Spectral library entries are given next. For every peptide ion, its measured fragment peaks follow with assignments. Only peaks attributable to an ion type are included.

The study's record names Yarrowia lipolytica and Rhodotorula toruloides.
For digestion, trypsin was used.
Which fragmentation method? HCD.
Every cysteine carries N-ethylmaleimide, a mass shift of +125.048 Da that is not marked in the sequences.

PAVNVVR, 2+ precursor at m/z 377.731
141.101 / 0.48 a(2)
143.117 / 0.02 int. AV-CO
158.091 / 0.03 y(1)-NH3
169.096 / 0.44 b(2)
171.112 / 0.02 int. AV
175.118 / 0.18 y(1)
186.122 / 0.04 int. VN-CO
199.143 / 0.01 int. VV
214.117 / 0.09 int. VN
257.159 / 0.07 y(2)-NH3
268.164 / 0.05 b(3)
274.186 / 0.05 y(2)
285.154 / 0.06 int. AVN
313.186 / 0.07 int. VNV
356.228 / 0.05 y(3)-NH3
369.218 / 0.01 precursor-NH3(2+)
373.254 / 0.07 y(3)
382.207 / 0.03 b(4)
384.222 / 0.05 int. AVNV
470.270 / 0.06 y(4)-NH3
481.276 / 0.02 b(5)
487.297 / 0.38 y(4)
569.340 / 0.02 y(5)-NH3
586.365 / 0.77 y(5)
640.375 / 0.02 y(6)-NH3
657.402 / 1.00 y(6)
Posterior probability: 99%